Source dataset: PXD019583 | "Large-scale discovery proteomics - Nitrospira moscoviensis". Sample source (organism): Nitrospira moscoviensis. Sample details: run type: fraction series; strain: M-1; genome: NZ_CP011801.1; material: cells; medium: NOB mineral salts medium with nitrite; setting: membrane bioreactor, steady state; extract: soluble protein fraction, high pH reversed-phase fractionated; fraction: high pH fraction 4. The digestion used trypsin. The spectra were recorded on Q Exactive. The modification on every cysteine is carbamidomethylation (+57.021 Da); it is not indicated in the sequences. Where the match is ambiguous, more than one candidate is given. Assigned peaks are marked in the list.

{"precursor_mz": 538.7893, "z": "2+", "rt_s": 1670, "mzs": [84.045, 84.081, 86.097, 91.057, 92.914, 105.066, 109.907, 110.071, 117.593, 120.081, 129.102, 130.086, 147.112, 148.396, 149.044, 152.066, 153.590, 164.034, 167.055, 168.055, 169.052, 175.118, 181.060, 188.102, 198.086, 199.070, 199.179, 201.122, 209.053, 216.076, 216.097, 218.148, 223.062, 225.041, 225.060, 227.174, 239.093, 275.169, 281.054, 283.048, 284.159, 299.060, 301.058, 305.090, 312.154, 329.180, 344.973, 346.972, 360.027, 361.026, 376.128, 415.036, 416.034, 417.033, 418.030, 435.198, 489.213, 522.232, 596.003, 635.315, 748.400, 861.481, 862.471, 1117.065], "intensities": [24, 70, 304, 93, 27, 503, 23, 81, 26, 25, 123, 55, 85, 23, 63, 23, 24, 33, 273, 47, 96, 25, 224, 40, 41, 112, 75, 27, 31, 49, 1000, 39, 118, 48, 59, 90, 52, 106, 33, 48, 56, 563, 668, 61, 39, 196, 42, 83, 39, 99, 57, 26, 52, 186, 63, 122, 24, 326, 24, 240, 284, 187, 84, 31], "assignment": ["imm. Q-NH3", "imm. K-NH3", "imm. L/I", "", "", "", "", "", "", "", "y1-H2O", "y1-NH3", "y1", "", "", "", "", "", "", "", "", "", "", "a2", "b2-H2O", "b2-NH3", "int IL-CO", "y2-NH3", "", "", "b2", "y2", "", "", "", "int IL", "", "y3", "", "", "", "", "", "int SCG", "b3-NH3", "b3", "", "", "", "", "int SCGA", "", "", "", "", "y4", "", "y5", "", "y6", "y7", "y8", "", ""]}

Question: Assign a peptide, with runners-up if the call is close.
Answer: SQILISCGAK (almost certain, 99%)

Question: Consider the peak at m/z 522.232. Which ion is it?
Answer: The signal at m/z 522.232 is annotated y5: the last 5 residues (SCGAK), charge 1+.

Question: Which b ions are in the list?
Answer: b2 and b3.

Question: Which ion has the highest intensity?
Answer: The peak at m/z 216.097 is b2: the first 2 residues (SQ), charge 1+.

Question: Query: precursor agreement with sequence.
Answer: Calc. m/z 538.7921, error -5.1 ppm.